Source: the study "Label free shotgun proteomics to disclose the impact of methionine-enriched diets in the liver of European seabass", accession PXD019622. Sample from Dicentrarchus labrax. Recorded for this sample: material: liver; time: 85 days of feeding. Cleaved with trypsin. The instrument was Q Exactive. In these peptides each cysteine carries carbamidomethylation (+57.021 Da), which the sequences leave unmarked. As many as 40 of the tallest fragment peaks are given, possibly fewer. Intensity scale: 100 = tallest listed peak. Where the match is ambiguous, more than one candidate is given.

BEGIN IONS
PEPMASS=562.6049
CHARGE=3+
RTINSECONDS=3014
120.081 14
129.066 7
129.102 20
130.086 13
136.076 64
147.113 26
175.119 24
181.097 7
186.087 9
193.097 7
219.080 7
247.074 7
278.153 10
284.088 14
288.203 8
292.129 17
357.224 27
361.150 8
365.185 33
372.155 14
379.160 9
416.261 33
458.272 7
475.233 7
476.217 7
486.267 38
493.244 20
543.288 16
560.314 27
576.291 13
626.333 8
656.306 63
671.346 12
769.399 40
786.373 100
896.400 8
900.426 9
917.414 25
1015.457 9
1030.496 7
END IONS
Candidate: RTVEGQDMLYQSMK
ID confidence: confident
Competing matches: n/a
Modified residues: none | Molecular formula: C70H116N20O24S2 | Precursor error: +0.9 ppm | Explained intensity: 72% | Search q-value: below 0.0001 | From protein: AP complex subunit beta (ap1b1, A0A8C4IGX0) | Order not fixed by the main ion series: R1-V3
Explained peaks: 786.373 (b7); 136.076 (Y immonium); 656.306 (y5); 486.267 (b4); 365.185 (y3); 357.224 (b3); 147.113 (y1); 917.414 (b8); 129.102 (y1-H2O); 493.244 (y4); 292.129 (int YQ); 543.288 (b5); 130.086 (y1-NH3); 671.346 (b6); 278.153 (y2); 379.160 (int YQS); 186.087 (int GQ); 900.426 (y7); 1015.457 (y8); 361.150 (int YQS-H2O); 458.272 (a4); 219.080 (int SM); 1030.496 (b9); 476.217 (y4-NH3); 247.074 (int DM); 475.233 (y4-H2O)